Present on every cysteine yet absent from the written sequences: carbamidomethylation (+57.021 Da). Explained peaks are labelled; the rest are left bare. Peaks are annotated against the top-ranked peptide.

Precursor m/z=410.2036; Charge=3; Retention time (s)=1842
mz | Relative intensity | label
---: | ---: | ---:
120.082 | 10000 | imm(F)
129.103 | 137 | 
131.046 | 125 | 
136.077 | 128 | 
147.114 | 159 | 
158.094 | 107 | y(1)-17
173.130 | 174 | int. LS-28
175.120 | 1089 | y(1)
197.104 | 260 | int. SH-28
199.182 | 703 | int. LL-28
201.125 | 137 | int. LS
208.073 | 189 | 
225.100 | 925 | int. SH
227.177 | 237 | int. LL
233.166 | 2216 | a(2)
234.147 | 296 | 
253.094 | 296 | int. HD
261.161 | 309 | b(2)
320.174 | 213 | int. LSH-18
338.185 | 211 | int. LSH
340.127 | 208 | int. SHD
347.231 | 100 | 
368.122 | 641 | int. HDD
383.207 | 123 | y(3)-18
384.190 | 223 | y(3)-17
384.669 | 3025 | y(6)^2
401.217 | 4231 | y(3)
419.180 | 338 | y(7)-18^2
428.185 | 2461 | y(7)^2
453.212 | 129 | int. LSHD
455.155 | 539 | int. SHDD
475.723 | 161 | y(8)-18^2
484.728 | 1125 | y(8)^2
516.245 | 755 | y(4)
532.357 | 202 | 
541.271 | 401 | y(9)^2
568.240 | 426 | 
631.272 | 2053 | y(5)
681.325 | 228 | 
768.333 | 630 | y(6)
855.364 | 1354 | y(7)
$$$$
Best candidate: FLLSHDDPER
ID confidence: very strong, 99%
Mods: none | Molecular formula: C54H81N15O18 | Precursor error: +0.5 ppm | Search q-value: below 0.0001 | Protein's organism: Trichoplusia ni | Stretches of unproven order: P8-E9

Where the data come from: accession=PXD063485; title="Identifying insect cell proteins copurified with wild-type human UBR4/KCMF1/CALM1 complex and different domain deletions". Organism(s): Trichoplusia ni. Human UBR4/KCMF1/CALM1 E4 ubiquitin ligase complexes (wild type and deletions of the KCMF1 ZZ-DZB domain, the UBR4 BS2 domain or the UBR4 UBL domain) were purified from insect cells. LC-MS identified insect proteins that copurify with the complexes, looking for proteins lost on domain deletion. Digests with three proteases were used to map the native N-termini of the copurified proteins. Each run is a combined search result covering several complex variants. Sample conditions: strain: High Five cells; material: purified recombinant human UBR4/KCMF1/CALM1 complex with copurified insect proteins; extract: HisTrap affinity and size-exclusion purification. Digestion of the proteins employed trypsin. Which instrument and fragmentation? Orbitrap Exploris 480 and HCD.